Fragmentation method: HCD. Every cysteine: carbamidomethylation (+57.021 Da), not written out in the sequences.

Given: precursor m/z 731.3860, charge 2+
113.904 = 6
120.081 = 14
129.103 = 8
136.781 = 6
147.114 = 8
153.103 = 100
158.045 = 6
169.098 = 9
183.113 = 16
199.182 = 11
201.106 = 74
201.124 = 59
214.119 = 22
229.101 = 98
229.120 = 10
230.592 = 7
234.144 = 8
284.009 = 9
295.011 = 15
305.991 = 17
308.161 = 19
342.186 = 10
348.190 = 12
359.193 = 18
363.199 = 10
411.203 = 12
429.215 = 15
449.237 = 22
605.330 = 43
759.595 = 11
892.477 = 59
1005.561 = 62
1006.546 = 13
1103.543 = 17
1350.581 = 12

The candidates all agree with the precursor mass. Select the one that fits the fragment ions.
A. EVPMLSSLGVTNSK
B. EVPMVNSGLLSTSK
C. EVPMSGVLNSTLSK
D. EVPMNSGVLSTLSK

Answer: A
Matched b and y ions: 8 for A, 4 for B, 4 for C and 4 for D.

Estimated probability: 0.99
Matched peaks: y1 = 147.114 | y2 = 234.144 | y3 = 348.190 | y4 = 449.237 | y6 = 605.330 | y9 = 892.477 | y10 = 1005.561 | b2 = 229.120 | y1-H2O = 129.103 | b3-H2O = 308.161 | a2 = 201.124 | internal-PML = 342.186